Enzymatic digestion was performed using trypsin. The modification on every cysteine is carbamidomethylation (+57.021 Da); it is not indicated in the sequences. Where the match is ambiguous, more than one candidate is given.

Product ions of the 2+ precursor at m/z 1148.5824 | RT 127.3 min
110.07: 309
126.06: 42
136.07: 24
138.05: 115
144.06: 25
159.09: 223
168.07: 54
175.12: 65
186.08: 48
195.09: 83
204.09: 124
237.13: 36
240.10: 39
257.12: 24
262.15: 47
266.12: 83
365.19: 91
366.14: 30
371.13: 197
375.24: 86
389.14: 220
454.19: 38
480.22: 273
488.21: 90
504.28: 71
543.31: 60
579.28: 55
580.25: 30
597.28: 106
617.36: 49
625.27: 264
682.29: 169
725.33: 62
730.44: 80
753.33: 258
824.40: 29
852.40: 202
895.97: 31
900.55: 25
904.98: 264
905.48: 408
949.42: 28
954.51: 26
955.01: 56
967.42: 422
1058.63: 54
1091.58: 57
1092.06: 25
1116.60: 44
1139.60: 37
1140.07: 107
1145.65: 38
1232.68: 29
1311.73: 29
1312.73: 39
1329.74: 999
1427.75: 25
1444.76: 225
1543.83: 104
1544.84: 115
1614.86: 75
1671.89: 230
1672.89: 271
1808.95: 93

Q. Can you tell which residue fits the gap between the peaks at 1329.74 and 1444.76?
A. Gap of 115.02 observed, consistent with residue mass 115.03 for aspartate (D).

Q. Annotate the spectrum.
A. 175.12 y1 +R | 262.15 y2 +S | 375.24 y3 +I | 504.28 y4 +E | 617.36 y5 +L | 730.44 y6 +L | 900.55 y8 +AV | 1058.63 y10 +GT | 1145.65 y11 +S | 1232.68 y12 +S | 1329.74 y13 +P | 1444.76 y14 +D | 1543.83 y15 +V | 1614.86 y16 +A | 1671.89 y17 +G | 1808.95 y18 +H | 904.98 y18 2+ | 954.51 y19 2+ +V | 389.14 b3 +DSW | 488.21 b4 +V | 625.27 b5 +H | 682.29 b6 +G | 753.33 b7 +A | 852.40 b8 +V | 967.42 b9 +D | 1311.73 y13-H2O | 895.97 y18-H2O 2+ | 371.13 b3-H2O | 949.42 b9-H2O | 597.28 a5 | 725.33 a7 | 824.40 a8 | 1140.07 precursor-NH3 2+ | 195.09 internal HG | 237.13 internal VH | 266.12 internal HGA | 365.19 internal VHGA | 110.07 immonium H | 159.09 immonium W | 905.48 y18 2+ isotope | 955.01 y19 2+ isotope | 1312.73 y13-H2O isotope | 1544.84 y15 isotope | 1672.89 y17 isotope

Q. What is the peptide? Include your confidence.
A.
* DSWVHGAVDPSSGTAVLLEISR (confidence 0.99)

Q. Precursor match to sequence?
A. Compared with the calculated m/z (1148.5820), the error amounts to +0.3 ppm.